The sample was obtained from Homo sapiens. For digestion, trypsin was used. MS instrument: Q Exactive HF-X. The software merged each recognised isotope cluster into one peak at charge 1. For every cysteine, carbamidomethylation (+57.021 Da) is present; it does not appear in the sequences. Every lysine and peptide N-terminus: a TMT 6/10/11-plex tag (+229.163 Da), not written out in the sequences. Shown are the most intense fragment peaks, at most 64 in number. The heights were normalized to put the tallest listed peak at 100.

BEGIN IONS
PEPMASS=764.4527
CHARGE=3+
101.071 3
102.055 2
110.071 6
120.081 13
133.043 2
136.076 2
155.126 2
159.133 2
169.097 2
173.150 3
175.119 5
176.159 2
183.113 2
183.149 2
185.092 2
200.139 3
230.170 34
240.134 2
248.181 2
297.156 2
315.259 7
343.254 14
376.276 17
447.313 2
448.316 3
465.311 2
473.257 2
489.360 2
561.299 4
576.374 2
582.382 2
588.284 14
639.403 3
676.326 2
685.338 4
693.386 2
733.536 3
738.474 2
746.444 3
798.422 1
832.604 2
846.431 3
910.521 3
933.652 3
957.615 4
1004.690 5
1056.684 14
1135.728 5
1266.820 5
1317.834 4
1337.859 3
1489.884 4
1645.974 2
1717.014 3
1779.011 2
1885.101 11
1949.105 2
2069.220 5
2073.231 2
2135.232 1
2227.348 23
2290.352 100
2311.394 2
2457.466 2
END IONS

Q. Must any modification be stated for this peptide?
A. Yes. Present: oxidation on M9.

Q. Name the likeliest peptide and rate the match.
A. LPAAGVGDM(+15.99)VMATVKK (confidence 95%) or LPAAGVGDMVM(+15.99)ATVKK (confidence 5%)
Positional isomers that this scan does not fully resolve.

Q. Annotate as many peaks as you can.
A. 376.276 = y1+; 733.536 = y2+; 832.604 = y3+; 933.652 = y4+; 1004.690 = y5+; 1135.728 = y6+; 1949.105 = y15+; 343.254 = b1+; 582.382 = b4+; 639.403 = b5+; 738.474 = b6+; 910.521 = b8+; 1317.834 = y8-CH4SO+; 1489.884 = y10-CH4SO+; 1645.974 = y12-CH4SO+; 1717.014 = y13-CH4SO+; 1885.101 = y15-CH4SO+; 315.259 = a1+; 230.170 = cleaved tag

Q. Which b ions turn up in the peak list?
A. b1, b4, b5, b6 and b8.

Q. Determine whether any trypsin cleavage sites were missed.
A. 1 left uncut: after K15.